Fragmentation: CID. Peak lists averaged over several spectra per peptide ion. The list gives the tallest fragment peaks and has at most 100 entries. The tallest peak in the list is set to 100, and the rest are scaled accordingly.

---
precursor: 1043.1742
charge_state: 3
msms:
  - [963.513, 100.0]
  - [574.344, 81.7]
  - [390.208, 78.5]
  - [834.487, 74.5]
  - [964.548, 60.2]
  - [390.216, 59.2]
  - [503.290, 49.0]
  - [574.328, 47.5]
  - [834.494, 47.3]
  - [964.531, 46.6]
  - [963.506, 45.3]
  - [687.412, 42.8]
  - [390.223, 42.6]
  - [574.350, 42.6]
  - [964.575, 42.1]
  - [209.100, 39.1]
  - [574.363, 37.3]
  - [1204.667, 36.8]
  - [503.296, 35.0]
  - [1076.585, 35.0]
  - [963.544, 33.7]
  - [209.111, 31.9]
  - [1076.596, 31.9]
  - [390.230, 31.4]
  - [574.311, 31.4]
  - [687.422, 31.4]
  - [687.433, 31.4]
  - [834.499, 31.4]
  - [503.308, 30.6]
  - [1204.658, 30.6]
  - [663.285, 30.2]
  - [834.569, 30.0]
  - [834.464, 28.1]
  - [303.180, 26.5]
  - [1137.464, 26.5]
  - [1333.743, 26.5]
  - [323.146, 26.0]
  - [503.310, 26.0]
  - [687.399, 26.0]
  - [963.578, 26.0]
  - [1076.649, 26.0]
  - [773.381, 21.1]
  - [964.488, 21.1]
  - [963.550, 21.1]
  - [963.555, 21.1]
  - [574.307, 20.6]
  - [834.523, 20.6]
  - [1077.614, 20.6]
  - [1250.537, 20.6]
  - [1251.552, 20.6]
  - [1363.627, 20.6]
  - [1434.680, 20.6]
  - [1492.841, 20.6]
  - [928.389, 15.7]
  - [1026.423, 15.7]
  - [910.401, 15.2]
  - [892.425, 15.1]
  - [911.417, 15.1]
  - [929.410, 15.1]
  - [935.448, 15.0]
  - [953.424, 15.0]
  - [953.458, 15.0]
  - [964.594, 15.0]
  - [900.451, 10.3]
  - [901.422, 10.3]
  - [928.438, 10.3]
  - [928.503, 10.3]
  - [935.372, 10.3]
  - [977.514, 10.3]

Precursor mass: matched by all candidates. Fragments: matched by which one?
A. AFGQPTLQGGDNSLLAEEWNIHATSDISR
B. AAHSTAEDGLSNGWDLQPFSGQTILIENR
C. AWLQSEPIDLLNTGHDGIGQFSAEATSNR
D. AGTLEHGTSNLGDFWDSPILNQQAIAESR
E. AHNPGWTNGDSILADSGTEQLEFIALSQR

Option E: AHNPGWTNGDSILADSGTEQLEFIALSQR.

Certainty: near certain, 99%
Identified fragments: 209.100 = b2, 303.180 = y2, 323.146 = b3, 390.208 = y3, 503.290 = int. LEFI, 503.296 = y4, 574.328 = y5, 663.285 = b6, 687.412 = y6, 834.487 = y7, 935.448 = b9, 953.424 = b19-H2O(2+), 963.513 = y8, 1026.423 = b20(2+), 1076.596 = y9, 1077.614 = y9 13C, 1137.464 = b11, 1204.667 = y10, 1250.537 = b12, 1251.552 = b12 13C, 1333.743 = y11, 1363.627 = b13, 1434.680 = b14